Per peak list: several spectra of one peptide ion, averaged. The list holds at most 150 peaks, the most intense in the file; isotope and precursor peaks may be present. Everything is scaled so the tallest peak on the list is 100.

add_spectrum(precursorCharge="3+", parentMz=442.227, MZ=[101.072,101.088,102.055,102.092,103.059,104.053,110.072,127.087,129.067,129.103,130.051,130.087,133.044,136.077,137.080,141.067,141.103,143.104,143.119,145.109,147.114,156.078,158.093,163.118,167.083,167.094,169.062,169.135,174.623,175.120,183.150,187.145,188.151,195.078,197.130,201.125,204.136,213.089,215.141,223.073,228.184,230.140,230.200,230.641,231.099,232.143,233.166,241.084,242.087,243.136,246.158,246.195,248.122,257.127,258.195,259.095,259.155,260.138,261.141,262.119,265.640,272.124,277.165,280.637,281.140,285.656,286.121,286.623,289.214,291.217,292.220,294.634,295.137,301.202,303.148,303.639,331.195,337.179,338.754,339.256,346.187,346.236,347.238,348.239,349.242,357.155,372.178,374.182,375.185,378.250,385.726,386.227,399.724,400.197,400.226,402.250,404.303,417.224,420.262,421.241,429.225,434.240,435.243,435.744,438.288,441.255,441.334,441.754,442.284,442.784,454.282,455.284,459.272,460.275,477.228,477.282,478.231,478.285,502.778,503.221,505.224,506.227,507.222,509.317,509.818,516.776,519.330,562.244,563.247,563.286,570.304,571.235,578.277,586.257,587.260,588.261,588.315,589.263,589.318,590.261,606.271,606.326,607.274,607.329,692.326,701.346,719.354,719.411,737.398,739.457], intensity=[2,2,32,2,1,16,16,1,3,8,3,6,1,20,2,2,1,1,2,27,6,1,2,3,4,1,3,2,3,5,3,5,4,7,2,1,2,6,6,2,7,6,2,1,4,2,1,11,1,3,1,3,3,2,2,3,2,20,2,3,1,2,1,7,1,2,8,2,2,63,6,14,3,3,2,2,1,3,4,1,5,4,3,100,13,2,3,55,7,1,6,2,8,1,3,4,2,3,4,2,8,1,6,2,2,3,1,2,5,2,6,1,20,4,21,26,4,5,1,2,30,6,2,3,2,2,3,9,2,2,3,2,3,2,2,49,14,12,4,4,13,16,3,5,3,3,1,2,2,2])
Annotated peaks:
mz,ion
291.217,y1 +K(itraq4)
348.239,y2 +G
174.623,y2++
477.282,y3 +E
606.326,y4 +E
719.411,y5 +I
260.138,b1 +(itraq4)-D
374.182,b2 +N
505.224,b3 +M
606.271,b4 +T
719.354,b5 +I
459.272,y3-H2O
230.140,y3-H2O++
588.315,y4-H2O
357.155,b2-NH3
588.261,b4-H2O
701.346,b5-H2O
232.143,a1
346.187,a2
477.228,a3
578.277,a4
187.145,int. TI-CO
197.130,int. TI-H2O
215.141,int. TI
231.099,int. EE-CO
241.084,int. EE-H2O
243.136,int. IE
259.095,int. EE
372.178,int. IEE
102.055,E immonium
104.053,M immonium
145.109,whole tag
103.059,E immonium iso1
230.641,y3-H2O++ iso1
242.087,int. EE-H2O iso1
261.141,b1 iso1
292.220,y1 iso1
349.242,y2 iso1
375.185,b2 iso1
460.275,y3-H2O iso1
478.231,a3 iso1
478.285,y3 iso1
506.227,b3 iso1
507.222,b3 iso2
589.263,b4-H2O iso1
589.318,y4-H2O iso1
590.261,b4-H2O iso2
607.274,b4 iso1
607.329,y4 iso1
Top candidate: (itraq4)-DNMTIEEGK(itraq4), high
Calculated monoisotopic mass: 1323.6584 Da; Matched intensity: 66%

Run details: Origin (species): Plasmodium falciparum. Tandem mass spectra were obtained by HCD.